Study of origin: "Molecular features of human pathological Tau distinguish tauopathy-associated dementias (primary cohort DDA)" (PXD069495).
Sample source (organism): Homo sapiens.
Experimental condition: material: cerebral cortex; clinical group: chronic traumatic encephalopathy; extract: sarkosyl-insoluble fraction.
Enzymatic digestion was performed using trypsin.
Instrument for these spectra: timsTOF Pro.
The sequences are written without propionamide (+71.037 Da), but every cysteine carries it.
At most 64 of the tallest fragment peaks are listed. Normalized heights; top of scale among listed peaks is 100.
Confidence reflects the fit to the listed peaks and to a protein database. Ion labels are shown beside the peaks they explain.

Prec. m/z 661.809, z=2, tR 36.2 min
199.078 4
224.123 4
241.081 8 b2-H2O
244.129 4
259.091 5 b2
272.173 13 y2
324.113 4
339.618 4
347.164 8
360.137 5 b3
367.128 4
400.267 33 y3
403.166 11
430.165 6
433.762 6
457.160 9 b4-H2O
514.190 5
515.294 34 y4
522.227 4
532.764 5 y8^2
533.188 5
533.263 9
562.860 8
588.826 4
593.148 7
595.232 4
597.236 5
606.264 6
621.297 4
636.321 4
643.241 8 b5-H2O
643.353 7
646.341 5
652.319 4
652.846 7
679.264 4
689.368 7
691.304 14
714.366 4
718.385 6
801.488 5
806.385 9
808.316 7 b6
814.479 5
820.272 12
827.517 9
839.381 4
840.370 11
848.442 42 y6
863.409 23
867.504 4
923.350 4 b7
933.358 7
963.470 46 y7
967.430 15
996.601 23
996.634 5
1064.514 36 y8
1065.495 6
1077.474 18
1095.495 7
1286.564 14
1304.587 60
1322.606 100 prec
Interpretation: EETDWFDKPR (confidence 0.99)
Elemental formula: C59H83N15O20; Theoretical neutral mass: 1321.5939 Da; Bonds covered: 6 of 9; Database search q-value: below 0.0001